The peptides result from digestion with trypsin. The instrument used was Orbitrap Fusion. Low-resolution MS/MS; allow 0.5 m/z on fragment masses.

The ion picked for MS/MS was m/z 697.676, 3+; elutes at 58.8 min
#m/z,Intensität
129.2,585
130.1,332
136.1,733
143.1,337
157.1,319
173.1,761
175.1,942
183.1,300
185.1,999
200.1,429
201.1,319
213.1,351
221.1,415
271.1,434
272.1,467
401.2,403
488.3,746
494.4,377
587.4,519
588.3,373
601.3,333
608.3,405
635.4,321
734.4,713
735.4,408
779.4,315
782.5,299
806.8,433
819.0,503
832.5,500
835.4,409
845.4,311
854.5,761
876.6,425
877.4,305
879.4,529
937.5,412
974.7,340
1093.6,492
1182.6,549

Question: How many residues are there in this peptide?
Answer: Residue count: 19.

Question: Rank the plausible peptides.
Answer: APRPGEVDGVDYTFVSPER [99%]

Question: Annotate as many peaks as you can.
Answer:
136.1 → immonium Y
175.1 → y1+
401.2 → y3+
488.3 → y4+
587.4 → y5+
608.3 → b6+
635.4 → y11++
734.4 → y6+
735.4 → y6+ 13C
806.8 → y14++
835.4 → y7+
879.4 → b9+
1093.6 → b11+

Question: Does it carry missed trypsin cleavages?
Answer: Count: 0.

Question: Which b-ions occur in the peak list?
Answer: b6, b9 and b11.

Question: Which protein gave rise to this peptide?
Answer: Guanylate kinase (gmk, A0QWS9), residues 55 to 73.